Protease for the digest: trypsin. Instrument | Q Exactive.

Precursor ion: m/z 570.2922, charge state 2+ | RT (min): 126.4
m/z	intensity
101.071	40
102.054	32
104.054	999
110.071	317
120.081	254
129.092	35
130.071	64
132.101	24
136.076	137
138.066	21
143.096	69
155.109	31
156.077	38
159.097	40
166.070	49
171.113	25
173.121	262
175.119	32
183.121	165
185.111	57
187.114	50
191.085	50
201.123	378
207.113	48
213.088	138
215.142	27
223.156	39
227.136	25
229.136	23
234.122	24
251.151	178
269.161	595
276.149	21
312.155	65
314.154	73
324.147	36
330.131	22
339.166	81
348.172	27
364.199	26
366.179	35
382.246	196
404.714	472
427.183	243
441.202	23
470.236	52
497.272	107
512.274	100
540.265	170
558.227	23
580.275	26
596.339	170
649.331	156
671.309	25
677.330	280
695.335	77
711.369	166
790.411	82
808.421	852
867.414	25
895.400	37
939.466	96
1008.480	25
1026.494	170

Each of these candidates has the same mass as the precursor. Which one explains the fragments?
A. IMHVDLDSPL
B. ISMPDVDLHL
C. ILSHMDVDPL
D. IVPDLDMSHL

ISMPDVDLHL, candidate B.

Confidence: 99%
Peak labels: y1 +L at 132.101, y2 +H at 269.161, y3 +L at 382.246, y4 +D at 497.272, y5 +V at 596.339, y6 +D at 711.369, y7 +P at 808.421, y7++ at 404.714, y8 +M at 939.466, y8++ at 470.236, y9 +S at 1026.494, b2 +IS at 201.123, b9 at 1008.480, y2-H2O at 251.151, y7-H2O at 790.411, b3-H2O at 314.154, internal PD at 213.088, internal PDV at 312.155, internal DVD at 330.131, internal DLH at 366.179, internal PDVD at 427.183, internal PDVDL at 540.265, internal PDVDLH at 677.330, immonium M at 104.054, immonium H at 110.071